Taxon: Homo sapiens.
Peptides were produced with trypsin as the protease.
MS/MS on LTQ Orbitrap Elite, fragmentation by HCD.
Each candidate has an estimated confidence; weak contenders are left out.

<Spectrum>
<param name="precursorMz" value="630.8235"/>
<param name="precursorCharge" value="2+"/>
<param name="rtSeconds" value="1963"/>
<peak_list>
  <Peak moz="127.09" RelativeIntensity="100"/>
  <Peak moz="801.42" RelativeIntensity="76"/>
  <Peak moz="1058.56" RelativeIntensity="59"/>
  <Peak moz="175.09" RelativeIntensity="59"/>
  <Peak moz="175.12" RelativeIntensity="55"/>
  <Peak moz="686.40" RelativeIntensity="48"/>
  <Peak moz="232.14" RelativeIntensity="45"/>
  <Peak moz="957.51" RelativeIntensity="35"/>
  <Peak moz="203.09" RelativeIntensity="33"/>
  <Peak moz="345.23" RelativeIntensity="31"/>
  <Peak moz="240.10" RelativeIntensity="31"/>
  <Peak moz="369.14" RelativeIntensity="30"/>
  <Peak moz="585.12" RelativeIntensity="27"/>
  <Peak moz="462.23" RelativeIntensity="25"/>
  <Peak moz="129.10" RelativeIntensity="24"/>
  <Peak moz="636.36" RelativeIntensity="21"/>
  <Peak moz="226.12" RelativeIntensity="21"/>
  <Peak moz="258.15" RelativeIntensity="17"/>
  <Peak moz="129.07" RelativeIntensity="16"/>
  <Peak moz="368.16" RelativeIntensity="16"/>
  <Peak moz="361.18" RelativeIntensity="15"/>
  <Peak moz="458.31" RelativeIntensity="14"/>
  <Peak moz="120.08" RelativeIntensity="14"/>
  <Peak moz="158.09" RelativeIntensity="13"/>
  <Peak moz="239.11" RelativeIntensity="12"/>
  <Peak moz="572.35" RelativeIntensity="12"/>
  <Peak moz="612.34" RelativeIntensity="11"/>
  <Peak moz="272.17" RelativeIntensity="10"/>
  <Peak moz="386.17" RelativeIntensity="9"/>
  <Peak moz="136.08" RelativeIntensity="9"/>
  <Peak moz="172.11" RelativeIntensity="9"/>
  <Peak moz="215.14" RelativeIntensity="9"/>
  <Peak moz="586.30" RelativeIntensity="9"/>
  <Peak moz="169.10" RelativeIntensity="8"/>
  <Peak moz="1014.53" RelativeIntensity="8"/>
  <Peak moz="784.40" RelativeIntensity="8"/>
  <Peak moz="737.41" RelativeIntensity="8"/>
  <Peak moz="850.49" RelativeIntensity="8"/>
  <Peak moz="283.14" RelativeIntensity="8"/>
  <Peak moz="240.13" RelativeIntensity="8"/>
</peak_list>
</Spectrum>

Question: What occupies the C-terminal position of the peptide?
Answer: R = arginine.

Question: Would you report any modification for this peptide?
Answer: Yes, specifically formylation on K4.

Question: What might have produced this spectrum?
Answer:
#1 AMTK[Formyl]DNNLLGR | 90%

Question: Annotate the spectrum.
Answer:
158.09	y1-NH3
175.09	a2
175.12	y1
203.09	b2
232.14	y2
240.13	int TK[Formyl]-H2O
258.15	int TK[Formyl]
345.23	y3
386.17	int K[Formyl]DN
458.31	y4
572.35	y5
586.30	y10-H2O++
686.40	y6
784.40	y7-NH3
801.42	y7
957.51	y8
1058.56	y9

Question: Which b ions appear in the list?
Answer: b2.

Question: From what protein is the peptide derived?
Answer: Heat shock 70 kDa protein 1-like (HSPA1L, P34931), residues 450 to 460; the same sequence is also encoded elsewhere (other genes: 2).

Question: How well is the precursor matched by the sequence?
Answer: Since the calculated m/z is 630.8219, the error works out to +2.6 ppm.